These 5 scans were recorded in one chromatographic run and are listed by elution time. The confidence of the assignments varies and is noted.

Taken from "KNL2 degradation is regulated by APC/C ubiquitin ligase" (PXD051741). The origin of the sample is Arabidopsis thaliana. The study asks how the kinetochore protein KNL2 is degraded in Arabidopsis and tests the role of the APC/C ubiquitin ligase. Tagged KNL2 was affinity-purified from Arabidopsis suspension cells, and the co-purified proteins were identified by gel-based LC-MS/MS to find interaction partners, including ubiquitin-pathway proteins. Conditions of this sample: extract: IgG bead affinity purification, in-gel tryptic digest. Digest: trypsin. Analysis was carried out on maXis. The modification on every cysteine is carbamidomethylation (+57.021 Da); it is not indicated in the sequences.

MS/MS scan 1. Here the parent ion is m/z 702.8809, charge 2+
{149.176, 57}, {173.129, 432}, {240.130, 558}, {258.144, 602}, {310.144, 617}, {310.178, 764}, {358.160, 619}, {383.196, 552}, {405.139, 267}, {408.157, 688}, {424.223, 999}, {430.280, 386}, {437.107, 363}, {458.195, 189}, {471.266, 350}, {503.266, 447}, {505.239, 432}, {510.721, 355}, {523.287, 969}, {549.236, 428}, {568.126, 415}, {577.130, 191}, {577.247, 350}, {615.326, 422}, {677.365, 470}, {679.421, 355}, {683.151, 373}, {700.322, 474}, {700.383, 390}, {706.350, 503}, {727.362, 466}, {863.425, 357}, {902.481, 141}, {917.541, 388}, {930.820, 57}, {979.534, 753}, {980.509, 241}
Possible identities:
#1 PAEKPM(+15.99)IVVNYK 45%
Peaks accounted for: y2 310.178, b7-H2O^2 383.196, y3 424.223, b5 523.287, b9-CH4SO 917.541, y8 979.534

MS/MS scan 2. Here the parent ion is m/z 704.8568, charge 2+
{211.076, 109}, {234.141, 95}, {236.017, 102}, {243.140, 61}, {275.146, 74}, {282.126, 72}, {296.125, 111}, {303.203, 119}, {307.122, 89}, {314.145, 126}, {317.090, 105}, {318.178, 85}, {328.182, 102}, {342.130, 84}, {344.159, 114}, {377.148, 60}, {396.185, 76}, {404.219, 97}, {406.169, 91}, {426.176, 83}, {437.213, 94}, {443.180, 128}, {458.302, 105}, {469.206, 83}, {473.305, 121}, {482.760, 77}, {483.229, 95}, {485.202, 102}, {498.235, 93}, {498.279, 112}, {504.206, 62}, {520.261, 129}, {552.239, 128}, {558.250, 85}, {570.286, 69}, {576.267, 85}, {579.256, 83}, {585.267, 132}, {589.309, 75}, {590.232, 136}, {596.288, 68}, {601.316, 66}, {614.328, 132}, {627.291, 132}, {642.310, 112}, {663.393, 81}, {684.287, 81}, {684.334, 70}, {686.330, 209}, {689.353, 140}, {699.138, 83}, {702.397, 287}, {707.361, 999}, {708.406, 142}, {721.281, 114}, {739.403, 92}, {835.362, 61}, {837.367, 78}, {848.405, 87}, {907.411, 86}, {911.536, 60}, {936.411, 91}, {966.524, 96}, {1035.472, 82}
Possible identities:
#1 TPDENIHEVAVGK 55%
Peaks accounted for: b3-H2O 296.125, y3 303.203, b4 443.180, y5 473.305, y7 739.403, b8 936.411, y9 966.524, b9 1035.472

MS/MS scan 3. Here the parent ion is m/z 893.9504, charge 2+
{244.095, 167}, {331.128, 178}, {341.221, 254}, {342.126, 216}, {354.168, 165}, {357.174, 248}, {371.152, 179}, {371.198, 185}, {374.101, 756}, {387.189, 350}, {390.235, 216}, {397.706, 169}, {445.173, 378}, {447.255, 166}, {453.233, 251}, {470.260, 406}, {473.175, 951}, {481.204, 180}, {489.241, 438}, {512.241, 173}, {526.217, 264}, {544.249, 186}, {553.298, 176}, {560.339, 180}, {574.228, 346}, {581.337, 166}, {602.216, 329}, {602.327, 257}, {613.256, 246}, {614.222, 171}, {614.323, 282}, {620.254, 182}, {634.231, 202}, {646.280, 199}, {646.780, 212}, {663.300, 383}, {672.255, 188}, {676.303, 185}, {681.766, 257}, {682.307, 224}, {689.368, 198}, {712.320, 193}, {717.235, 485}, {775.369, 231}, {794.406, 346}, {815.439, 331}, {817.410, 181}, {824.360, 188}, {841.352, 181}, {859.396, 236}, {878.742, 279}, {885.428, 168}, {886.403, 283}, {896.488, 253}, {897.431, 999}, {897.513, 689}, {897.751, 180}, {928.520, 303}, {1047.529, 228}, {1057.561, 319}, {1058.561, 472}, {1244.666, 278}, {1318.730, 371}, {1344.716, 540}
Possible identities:
#1 AADGQTSVEINVLQGER 90%
Mods: none
Formula: C73H123N23O29
Backbone bonds with an ion: 6 of 16
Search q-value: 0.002
Peptide ends: one end was not made by the enzyme
Order not fixed by the main ion series: A1-Q5, T6-V8, N11-V12, Q14-R17
Peaks accounted for: y4 489.241, b6-H2O 526.217, y5 602.327, b7-H2O 613.256, b8-H2O 712.320, y7 815.439, b9 859.396, prec-NH3^2 885.428, y8 928.520, y9 1057.561, y12 1344.716

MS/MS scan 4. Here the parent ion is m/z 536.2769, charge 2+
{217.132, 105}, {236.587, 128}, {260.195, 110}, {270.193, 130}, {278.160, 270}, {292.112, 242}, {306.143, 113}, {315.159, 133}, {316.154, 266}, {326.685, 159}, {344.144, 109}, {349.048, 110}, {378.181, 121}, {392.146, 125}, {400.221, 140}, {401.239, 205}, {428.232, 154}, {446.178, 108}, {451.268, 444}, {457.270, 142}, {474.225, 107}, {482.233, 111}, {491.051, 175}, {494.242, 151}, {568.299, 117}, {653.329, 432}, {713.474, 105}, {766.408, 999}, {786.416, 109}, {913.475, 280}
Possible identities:
#1 TGFLSDLYR 99%
Mods: none
Formula: C49H74N12O15
Backbone bonds with an ion: 4 of 8
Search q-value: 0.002
Peptide ends: one end was not made by the enzyme
Order not fixed by the main ion series: T1-G2, S5-D6, L7-R9
Peaks accounted for: b3 306.143, y3 451.268, y5 653.329, y6 766.408, y7 913.475

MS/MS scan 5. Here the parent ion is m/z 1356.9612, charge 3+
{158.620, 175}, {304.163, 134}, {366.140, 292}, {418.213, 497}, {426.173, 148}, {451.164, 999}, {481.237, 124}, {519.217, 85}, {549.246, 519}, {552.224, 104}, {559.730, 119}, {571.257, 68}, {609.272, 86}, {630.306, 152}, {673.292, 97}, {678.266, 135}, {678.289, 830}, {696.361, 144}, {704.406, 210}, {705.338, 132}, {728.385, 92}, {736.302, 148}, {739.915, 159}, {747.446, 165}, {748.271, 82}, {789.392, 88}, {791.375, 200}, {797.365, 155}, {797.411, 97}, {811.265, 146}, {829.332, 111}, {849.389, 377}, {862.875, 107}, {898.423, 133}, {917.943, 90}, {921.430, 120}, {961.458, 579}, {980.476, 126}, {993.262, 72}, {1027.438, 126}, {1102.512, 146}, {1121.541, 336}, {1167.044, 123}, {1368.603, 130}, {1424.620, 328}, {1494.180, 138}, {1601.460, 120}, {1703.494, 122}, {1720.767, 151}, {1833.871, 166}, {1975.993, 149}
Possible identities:
#1 VIDLDEEFSANWM(+15.99)AVIFFISGNEGNWFEIEMNER as its M+1 isotope 55%
Peaks accounted for: y2 304.163, y3 418.213, y4 549.246, y5 678.289, y6 791.375, y14^2 862.875, b8 961.458, y11 1424.620